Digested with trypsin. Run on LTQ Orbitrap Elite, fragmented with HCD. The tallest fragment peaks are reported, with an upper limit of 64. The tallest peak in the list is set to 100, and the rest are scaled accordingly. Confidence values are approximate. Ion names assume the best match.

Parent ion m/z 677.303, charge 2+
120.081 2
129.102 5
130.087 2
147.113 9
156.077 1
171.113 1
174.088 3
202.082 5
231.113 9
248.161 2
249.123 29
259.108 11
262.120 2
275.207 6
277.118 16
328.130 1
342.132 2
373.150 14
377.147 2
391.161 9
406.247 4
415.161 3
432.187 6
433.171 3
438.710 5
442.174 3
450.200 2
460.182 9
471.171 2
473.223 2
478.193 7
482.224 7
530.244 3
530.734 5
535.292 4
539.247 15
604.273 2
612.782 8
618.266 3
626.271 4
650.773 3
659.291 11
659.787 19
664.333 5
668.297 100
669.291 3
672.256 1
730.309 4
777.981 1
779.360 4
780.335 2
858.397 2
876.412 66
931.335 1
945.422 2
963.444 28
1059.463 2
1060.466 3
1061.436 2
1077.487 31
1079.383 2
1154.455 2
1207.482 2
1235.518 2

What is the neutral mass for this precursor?
1352.591 Da, which is the difference m/z − 1.00728 multiplied by 2.

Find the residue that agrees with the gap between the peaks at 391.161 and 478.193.
The difference is 87.032, which corresponds to serine (S), residue mass 87.032.

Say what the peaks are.
F immonium (120.081), y1-H2O (129.102), y1-NH3 (130.087), y1 (147.113), internal NS-CO (174.088), internal NS (202.082), a2 (249.123), b2-H2O (259.108), internal FN (262.120), y2 (275.207), b2 (277.118), internal PDE (342.132), b3-H2O (373.150), b3 (391.161), y3 (406.247), y7++ (438.710), a4 (450.200), b4-H2O (460.182), internal PDEE (471.171), y8-H2O++ (473.223), b4 (478.193), y8++ (482.224), y9-H2O++ (530.244), y9-NH3++ (530.734), y4 (535.292), y9++ (539.247), y10-NH3++ (604.273), y10++ (612.782), y5 (664.333), precursor-H2O++ (668.297), b6-H2O (672.256), internal PDEEMK (730.309), y6 (779.360), y7-H2O (858.397), y7 (876.412), b8-NH3 (931.335), y8 (963.444), y9-NH3 (1060.466), y9 (1077.487), b10 (1207.482)

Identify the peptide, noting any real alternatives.
1. EFNSPDEEMKK	secure

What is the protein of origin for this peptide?
U2 snRNP component prp10 (prp10, Q10178), residues 677 to 687.

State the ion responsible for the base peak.
m/z 668.297 corresponds to precursor-H2O++, i.e. the whole peptide after loss of water.

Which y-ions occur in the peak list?
y1, y2, y3, y4, y5, y6, y7, y8, y9 and y10.